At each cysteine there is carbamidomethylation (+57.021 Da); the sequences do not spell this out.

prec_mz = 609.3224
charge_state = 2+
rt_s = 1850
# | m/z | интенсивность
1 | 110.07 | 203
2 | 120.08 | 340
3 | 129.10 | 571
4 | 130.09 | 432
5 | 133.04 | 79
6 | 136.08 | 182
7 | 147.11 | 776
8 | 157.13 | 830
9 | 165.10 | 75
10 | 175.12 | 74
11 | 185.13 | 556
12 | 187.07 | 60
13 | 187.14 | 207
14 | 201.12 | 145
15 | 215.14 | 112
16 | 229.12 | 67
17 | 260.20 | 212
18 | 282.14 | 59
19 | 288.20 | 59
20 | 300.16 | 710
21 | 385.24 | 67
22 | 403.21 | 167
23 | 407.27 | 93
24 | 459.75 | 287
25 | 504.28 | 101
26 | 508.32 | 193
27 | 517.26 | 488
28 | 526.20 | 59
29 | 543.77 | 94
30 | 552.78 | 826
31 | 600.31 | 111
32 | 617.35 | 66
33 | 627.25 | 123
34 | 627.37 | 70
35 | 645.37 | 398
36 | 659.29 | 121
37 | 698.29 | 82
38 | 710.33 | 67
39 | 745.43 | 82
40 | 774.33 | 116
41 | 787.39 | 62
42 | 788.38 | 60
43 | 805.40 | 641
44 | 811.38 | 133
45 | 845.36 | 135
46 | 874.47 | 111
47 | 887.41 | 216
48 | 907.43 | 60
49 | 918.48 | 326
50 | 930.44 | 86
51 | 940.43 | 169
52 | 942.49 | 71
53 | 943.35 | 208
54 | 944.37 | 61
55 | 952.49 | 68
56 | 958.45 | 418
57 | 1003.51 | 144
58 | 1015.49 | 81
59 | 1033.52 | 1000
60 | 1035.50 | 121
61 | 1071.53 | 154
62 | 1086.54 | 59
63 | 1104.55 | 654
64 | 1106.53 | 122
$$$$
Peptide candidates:
  IADLCHTFIK (firm)
Molecular formula: C55H88N14O15S
Precursor error: +2.3 ppm
Explained intensity: 79%
Bond coverage: 9 of 9
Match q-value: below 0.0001
Source protein: Translation initiation factor eIF2B subunit alpha (EIF2B1, Q14232)
Position in protein: 111-120
Protein's organism: Homo sapiens
Stretches of unproven order: none
Peak assignments:
| m/z | ion |
|---|---|
| 110.07 | imm(H) |
| 120.08 | imm(F) |
| 129.10 | y(1)-H2O |
| 130.09 | y(1)-NH3 |
| 133.04 | imm(C(cam)) |
| 147.11 | y(1) |
| 157.13 | a(2) |
| 185.13 | b(2) |
| 187.07 | int. AD |
| 201.12 | int. DL-CO |
| 229.12 | int. DL |
| 260.20 | y(2) |
| 282.14 | b(3)-H2O |
| 300.16 | b(3) |
| 403.21 | y(6)^2 |
| 407.27 | y(3) |
| 459.75 | y(7)^2 |
| 508.32 | y(4) |
| 517.26 | y(8)^2 |
| 543.77 | y(9)-H2O^2 |
| 552.78 | y(9)^2 |
| 600.31 | prec-H2O^2 |
| 645.37 | y(5) |
| 710.33 | b(6) |
| 787.39 | y(6)-H2O |
| 788.38 | y(6)-NH3 |
| 805.40 | y(6) |
| 811.38 | b(7) |
| 918.48 | y(7) |
| 940.43 | b(8)-H2O |
| 958.45 | b(8) |
| 1033.52 | y(8) |
| 1071.53 | b(9) |
| 1086.54 | y(9)-H2O |
| 1104.55 | y(9) |

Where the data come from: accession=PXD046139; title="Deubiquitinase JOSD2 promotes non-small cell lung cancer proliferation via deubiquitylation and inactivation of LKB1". The sample is from Homo sapiens. Conditions of this sample: material: cell lysate affinity pull-down. Digestion: trypsin. The measurements used Q Exactive Plus as the mass spectrometer and HCD for fragmentation.